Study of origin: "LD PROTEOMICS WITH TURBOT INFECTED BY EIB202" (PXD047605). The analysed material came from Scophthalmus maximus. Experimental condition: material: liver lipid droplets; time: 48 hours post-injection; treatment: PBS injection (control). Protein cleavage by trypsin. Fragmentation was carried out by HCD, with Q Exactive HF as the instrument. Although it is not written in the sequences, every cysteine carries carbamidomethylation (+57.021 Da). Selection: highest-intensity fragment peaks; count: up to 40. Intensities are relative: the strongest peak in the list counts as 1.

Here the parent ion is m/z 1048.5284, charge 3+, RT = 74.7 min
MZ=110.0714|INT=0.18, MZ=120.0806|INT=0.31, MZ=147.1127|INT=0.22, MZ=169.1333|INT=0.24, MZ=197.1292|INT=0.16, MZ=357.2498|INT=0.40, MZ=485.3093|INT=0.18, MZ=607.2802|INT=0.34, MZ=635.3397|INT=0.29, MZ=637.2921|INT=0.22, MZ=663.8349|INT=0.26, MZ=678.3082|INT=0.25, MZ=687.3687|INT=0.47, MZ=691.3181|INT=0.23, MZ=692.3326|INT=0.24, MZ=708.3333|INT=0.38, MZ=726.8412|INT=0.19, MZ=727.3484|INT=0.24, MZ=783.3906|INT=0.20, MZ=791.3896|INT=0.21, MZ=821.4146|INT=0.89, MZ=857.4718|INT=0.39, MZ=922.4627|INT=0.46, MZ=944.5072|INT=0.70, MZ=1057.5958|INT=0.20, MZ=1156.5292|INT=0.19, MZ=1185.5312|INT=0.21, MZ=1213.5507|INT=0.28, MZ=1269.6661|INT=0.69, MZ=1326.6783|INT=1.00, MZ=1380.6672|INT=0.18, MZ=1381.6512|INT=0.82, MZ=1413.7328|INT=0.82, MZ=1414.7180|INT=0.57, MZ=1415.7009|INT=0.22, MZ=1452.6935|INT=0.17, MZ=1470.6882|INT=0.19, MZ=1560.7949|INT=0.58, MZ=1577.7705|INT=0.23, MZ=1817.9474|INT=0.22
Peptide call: HELQEALTSM[+15.9949]GLGSLFSGPDLSGISDQPLK [very strong, 99%]
Formula: C136H219N35O48S; Explained intensity: 75%; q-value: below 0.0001; Residues whose order the peaks leave open: H1-E5, S9-M10, P19-D20, G23-I24, S25-D26, P28-L29
Assignments: [(110.0714, "immonium H"), (120.0806, "immonium F"), (147.1127, "y1"), (357.2498, "y3"), (485.3093, "y4"), (607.2802, "b11 2+"), (635.3397, "y12 2+"), (637.2921, "b5"), (687.3687, "y6"), (692.3326, "b13 2+"), (708.3333, "b6"), (726.8412, "b14-H2O 2+"), (727.3484, "b14-H2O 2+ M+1"), (783.3906, "b15-H2O 2+"), (821.4146, "b7"), (857.4718, "y8"), (922.4627, "b8"), (944.5072, "y9"), (1057.5958, "y10"), (1156.5292, "b10"), (1213.5507, "b11"), (1269.6661, "y12"), (1326.6783, "y13"), (1413.7328, "y14"), (1452.6935, "b14-H2O"), (1470.6882, "b14"), (1560.7949, "y15"), (1817.9474, "y18")]